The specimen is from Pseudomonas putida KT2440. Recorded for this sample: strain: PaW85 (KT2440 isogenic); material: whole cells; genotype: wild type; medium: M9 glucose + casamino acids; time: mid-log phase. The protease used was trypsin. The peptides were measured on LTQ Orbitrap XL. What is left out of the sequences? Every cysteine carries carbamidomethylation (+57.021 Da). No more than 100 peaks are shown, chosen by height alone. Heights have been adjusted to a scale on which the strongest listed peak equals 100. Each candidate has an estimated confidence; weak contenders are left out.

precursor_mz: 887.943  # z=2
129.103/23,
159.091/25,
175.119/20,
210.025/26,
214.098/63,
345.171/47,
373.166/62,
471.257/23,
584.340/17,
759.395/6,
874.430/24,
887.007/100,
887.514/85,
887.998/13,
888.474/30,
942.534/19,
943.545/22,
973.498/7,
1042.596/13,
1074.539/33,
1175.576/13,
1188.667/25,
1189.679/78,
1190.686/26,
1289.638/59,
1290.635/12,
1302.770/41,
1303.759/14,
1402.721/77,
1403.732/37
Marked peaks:
159.09 imm(W)
175.12 y1
345.17 a2
373.17 b2
759.40 y6
874.43 y7
973.50 y8
1074.54 y9
1175.58 y10
1289.64 y11
1290.64 y11 iso1
1402.72 y12
1403.73 y12 iso1
Leading candidate: WWLNTTVDNEEVIR
Estimated confidence: very high
Modified residues: none
Theoretical neutral mass: 1773.8686 Da
Intensity explained: 41%
Backbone bonds with an ion: 8 of 13
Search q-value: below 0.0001
Source protein: DNA helicase-related protein (PP_3691, Q88GN0)
Protein positions: 1441-1454
Organism: Pseudomonas putida
Apparently also in the isolation window: IGDGKIFVVNLEQAIR (2+), giving b5 471.26, b6 584.34, y8 942.53, y10 1188.67